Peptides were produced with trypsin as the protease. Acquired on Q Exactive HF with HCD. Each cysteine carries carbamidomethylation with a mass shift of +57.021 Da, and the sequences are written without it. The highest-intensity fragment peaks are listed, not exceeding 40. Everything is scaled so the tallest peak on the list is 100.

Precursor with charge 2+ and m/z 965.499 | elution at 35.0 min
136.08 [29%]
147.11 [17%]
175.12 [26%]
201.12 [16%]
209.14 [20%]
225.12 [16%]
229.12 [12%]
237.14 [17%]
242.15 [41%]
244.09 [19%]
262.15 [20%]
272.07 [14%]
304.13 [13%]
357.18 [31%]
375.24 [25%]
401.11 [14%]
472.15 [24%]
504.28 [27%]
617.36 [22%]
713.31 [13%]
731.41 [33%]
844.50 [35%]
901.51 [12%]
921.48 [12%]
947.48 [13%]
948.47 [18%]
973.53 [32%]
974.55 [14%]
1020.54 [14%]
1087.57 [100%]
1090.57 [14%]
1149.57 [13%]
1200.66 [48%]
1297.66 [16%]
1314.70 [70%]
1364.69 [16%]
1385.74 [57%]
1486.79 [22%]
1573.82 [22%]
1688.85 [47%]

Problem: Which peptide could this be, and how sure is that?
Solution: LQDSTANLNELNLELSR
Certainty: very high

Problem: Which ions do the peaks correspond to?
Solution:
- y1+, 175.12
- y2+, 262.15
- y3+, 375.24
- y4+, 504.28
- y5+, 617.36
- y6+, 731.41
- y7+, 844.50
- y8+, 973.53
- y9+, 1087.57
- y10+, 1200.66
- y11+, 1314.70
- y12+, 1385.74
- y13+, 1486.79
- y14+, 1573.82
- y15+, 1688.85
- b2+, 242.15
- b3+, 357.18
- y11-NH3+, 1297.66
- b2-NH3+, 225.12
- b7-NH3+, 713.31
- internal LS, 201.12
- internal QD, 244.09

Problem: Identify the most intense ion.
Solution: m/z 1087.57 represents y9+, namely the last 9 residues (NELNLELSR), charge 1+.